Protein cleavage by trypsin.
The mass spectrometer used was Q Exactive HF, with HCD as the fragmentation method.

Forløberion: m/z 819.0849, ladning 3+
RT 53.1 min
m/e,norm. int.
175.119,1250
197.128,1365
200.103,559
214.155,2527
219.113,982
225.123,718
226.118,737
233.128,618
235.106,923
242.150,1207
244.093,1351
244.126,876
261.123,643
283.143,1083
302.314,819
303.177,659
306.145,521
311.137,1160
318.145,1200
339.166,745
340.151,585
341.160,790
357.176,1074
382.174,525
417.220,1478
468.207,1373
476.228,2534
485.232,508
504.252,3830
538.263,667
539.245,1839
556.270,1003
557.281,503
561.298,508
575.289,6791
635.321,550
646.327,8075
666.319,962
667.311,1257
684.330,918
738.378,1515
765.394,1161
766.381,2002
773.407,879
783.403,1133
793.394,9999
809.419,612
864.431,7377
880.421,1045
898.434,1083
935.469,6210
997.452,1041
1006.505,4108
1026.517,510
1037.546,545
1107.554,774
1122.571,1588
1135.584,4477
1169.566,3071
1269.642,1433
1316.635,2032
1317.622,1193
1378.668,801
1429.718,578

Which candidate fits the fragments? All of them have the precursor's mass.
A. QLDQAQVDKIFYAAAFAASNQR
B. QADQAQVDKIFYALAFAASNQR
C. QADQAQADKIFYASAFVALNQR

Best fit: A
Series b and y, matched ions: 21 for A, 9 for B and 4 for C.

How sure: near certain, 99%
Marked peaks: 175.119 y1+ | 303.177 y2+ | 417.220 y3+ | 504.252 y4+ | 575.289 y5+ | 646.327 y6+ | 793.394 y7+ | 864.431 y8+ | 935.469 y9+ | 1006.505 y10+ | 1169.566 y11+ | 1316.635 y12+ | 1429.718 y13+ | 1107.554 y20++ | 242.150 b2+ | 357.176 b3+ | 485.232 b4+ | 556.270 b5+ | 684.330 b6+ | 783.403 b7+ | 1026.517 b9+ | 557.281 y5-H2O+ | 225.123 b2-NH3+ | 339.166 b3-H2O+ | 340.151 b3-NH3+ | 468.207 b4-NH3+ | 538.263 b5-H2O+ | 539.245 b5-NH3+ | 666.319 b6-H2O+ | 765.394 b7-H2O+ | 880.421 b8-H2O+ | 1122.571 b10-NH3+ | 561.298 b10-H2O++ | 1269.642 b11-NH3+ | 635.321 b11-NH3++ | 214.155 a2+ | 200.103 internal-QA | 219.113 internal-AF | 235.106 internal-YA | 244.093 internal-DQ | 283.143 internal-FY-CO | 306.145 internal-YAA | 311.137 internal-FY | 382.174 internal-FYA